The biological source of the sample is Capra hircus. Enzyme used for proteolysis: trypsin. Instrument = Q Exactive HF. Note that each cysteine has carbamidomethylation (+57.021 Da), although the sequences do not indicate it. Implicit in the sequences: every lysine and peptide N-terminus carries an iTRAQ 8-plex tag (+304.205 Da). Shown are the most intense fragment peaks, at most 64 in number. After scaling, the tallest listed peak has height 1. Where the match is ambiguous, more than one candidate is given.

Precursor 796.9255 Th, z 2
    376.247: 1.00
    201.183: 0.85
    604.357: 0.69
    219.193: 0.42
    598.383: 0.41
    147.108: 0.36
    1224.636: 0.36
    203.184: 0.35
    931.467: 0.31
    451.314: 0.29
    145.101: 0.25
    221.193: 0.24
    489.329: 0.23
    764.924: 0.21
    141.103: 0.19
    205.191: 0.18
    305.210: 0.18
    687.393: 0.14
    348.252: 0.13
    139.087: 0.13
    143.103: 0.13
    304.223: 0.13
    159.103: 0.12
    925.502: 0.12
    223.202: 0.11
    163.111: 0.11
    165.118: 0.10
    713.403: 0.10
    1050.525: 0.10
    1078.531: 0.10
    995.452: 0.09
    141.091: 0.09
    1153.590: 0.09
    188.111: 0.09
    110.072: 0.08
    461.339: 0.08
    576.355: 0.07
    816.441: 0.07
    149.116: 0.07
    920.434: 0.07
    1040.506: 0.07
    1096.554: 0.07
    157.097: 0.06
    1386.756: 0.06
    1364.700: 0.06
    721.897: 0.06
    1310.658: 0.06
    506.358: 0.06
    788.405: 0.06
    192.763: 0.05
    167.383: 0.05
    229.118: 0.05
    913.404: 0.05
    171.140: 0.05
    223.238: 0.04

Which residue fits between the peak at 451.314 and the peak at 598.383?
With a residue mass of 147.068, phenylalanine (F) matches the gap of 147.069.

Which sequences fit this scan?
ALDM[Oxidation]EDFK
Probability correct: 99%
Competing matches: none

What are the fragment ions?
376.247 -> b1; 604.357 -> b3; 598.383 -> y2; 451.314 -> y1; 489.329 -> b2; 764.924 -> precursor-CH4SO 2+; 305.210 -> whole tag; 687.393 -> b4-CH4SO; 348.252 -> a1; 713.403 -> y3; 1078.531 -> b7-CH4SO; 995.452 -> b6; 1153.590 -> y7-CH4SO; 461.339 -> a2; 576.355 -> a3; 1040.506 -> y6-CH4SO; 788.405 -> precursor-NH3 2+

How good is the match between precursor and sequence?
The calculated value is m/z 796.9261, and the resulting error is -0.8 ppm.

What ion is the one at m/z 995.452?
That's b6 at m/z 995.452, in other words the first 6 residues (ALDMED), charge 1+.

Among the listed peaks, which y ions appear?
y1, y2 and y3.

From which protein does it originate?
Inter-alpha-trypsin inhibitor heavy chain 2 (ITIH2, A0A452FV98), residues 216 to 223; the same sequence is also encoded elsewhere (other genes: 2).